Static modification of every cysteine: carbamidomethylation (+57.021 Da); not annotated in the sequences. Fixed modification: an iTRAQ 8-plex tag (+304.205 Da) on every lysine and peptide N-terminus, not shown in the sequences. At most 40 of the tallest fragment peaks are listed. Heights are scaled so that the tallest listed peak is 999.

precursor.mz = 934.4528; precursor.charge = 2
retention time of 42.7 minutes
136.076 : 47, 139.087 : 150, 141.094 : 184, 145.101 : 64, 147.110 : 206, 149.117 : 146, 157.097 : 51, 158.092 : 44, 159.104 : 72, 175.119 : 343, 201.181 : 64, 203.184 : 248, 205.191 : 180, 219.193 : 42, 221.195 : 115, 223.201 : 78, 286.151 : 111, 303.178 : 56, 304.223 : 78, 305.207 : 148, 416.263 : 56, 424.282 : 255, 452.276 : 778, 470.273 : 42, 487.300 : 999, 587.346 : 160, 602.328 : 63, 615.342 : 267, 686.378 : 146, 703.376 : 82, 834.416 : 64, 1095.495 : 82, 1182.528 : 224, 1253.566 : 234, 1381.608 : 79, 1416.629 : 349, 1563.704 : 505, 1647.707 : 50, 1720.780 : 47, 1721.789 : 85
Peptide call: FYASCTMTDALQR
Match probability: 99%
Modifications: only the fixed ones
Calculated mass: 1866.8911 Da
Share of listed intensity explained: 49%
Cleavages seen: 11 of 12
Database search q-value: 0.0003
Protein: CTLU (A0A6B9D0F3)
Position in protein: 148-160
Species: Penaeus vannamei
Neutral mass: 1866.891 Da
Stretches of unproven order: C5-T6
Annotated peaks: 136.076: immonium Y, 158.092: y1-17, 175.119: y1, 286.151: y2-17, 303.178: y2, 416.263: y3, 470.273: y4-17, 487.300: y4, 587.346: a2, 602.328: y5, 615.342: b2, 686.378: b3, 703.376: y6, 834.416: y7, 1095.495: y9, 1182.528: y10, 1253.566: y11, 1381.608: b9, 1416.629: y12

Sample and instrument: The sample originates from Penaeus vannamei. Conditions of this sample: material: hepatopancreas; treatment: white spot syndrome virus infection; time: 12 h post infection. Digestion enzyme: trypsin. These spectra were measured on Q Exactive HF.